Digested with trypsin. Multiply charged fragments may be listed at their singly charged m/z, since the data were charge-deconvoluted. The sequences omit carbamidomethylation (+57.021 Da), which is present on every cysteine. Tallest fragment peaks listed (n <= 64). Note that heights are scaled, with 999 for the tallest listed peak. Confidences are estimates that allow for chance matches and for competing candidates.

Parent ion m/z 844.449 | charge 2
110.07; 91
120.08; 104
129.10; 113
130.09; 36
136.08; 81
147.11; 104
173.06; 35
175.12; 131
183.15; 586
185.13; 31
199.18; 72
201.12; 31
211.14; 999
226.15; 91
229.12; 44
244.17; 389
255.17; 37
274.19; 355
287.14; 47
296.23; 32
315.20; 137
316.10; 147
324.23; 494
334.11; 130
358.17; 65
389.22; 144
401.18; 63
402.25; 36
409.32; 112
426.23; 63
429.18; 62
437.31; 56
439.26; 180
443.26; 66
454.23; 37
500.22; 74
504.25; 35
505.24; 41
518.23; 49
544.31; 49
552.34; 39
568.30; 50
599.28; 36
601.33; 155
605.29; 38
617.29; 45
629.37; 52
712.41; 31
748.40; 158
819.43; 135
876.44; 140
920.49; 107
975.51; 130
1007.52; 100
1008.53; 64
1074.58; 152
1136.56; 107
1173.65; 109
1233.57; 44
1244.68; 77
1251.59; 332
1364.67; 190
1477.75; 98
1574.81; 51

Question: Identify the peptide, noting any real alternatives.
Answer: {"LPLIDESTAFGTQAPK": 0.99}

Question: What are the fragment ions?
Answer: y1 = 147.11 | y2 = 244.17 | y3 = 315.20 | y4 = 443.26 | y5 = 544.31 | y6 = 601.33 | y7 = 748.40 | y8 = 819.43 | y9 = 920.49 | y10 = 1007.52 | y11 = 1136.56 | y12 = 1251.59 | y13 = 1364.67 | y14 = 1477.75 | y15 = 1574.81 | b2 = 211.14 | b3 = 324.23 | b4 = 437.31 | b5 = 552.34 | y1-H2O = 129.10 | y1-NH3 = 130.09 | y2-H2O = 226.15 | y4-NH3 = 426.23 | y12-H2O = 1233.57 | y12-H2O++ = 617.29 | a2 = 183.15 | a3 = 296.23 | a4 = 409.32 | ID-CO internal = 201.12 | ID internal = 229.12 | GTQ internal = 287.14 | PLID internal = 439.26 | PLIDE internal = 568.30 | immonium F = 120.08

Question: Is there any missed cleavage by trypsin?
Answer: Zero.

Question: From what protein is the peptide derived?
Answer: BAG family molecular chaperone regulator 2 (LOC118265917, A0A2H1VHS7, Spodoptera frugiperda), residues 18 to 33.